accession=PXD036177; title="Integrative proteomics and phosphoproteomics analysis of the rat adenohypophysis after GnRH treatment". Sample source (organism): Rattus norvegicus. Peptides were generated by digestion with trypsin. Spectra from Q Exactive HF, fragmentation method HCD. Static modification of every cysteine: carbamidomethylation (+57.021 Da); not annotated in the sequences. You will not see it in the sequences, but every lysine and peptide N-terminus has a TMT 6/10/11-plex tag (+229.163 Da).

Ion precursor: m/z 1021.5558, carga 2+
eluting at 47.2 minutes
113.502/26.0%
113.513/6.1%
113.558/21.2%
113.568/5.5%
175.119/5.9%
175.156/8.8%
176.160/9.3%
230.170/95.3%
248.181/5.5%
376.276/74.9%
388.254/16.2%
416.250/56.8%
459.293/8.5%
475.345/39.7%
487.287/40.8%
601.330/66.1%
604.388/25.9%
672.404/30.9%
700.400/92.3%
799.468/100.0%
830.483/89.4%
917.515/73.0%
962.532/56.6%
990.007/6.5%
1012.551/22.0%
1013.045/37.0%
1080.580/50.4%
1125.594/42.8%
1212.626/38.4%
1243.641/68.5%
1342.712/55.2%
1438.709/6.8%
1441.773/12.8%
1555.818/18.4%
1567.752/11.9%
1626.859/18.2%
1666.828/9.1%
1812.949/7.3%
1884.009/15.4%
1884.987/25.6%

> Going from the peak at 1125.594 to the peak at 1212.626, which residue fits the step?
The peaks are 87.032 apart, matching serine (S) with residue mass 87.032.

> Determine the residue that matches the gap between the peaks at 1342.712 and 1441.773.
Between the peaks lies a gap of 99.061, matching valine (V), for which the residue mass is 99.068.

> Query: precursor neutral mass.
(m/z − 1.00728) × 2 = 2041.097 Da.

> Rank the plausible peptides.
{"WANVVYYSPEEVK": "99%"}

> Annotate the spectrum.
230.170: whole tag
376.276: y1
388.254: a1
416.250: b1
459.293: a2
475.345: y2
487.287: b2
601.330: b3
604.388: y3
672.404: a4
700.400: b4
799.468: b5
830.483: y5
917.515: y6
962.532: b6
1012.551: precursor-H2O²⁺
1013.045: precursor-NH3²⁺
1080.580: y7
1125.594: b7
1212.626: b8
1243.641: y8
1342.712: y9
1441.773: y10
1555.818: y11
1567.752: b11
1626.859: y12
1666.828: b12

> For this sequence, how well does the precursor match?
Theoretical m/z = 1021.5536, thus error = +2.2 ppm.

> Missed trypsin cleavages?
The peptide contains none.

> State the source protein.
Serum paraoxonase/arylesterase 2 (Pon2, Q6AXM8), residues 201 to 213.